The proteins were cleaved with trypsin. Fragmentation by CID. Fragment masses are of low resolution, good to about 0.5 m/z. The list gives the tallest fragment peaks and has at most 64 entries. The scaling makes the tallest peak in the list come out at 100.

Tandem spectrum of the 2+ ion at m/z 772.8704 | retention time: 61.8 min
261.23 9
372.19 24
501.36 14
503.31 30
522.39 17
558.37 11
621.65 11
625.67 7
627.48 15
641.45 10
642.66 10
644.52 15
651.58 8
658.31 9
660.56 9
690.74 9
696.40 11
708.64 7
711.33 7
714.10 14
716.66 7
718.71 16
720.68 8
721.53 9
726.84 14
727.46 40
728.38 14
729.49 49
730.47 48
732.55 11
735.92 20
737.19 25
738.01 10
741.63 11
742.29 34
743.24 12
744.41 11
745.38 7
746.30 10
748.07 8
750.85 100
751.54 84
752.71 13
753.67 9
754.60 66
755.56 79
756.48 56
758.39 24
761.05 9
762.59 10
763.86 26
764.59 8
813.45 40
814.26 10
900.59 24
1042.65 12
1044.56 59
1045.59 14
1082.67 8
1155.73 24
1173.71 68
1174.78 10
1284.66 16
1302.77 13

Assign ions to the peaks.
- y2, 261.23
- b2, 372.19
- b3, 501.36
- y4, 503.31
- b4, 558.37
- y12 2+, 651.58
- precursor-H2O 2+, 763.86
- y7, 813.45
- y7 13C, 814.26
- y8, 900.59
- b9, 1042.65
- y10, 1044.56
- y10 13C, 1045.59
- y11, 1173.71
- y11 13C, 1174.78
- b11, 1284.66

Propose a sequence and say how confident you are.
(cam)-WQEGSSPNVLENK, probability 90%

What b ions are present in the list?
b2, b3, b4, b9 and b11.

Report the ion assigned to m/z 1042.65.
Identity of m/z 1042.65: b9 - the first 9 residues (WQEGSSPNV), charge 1+.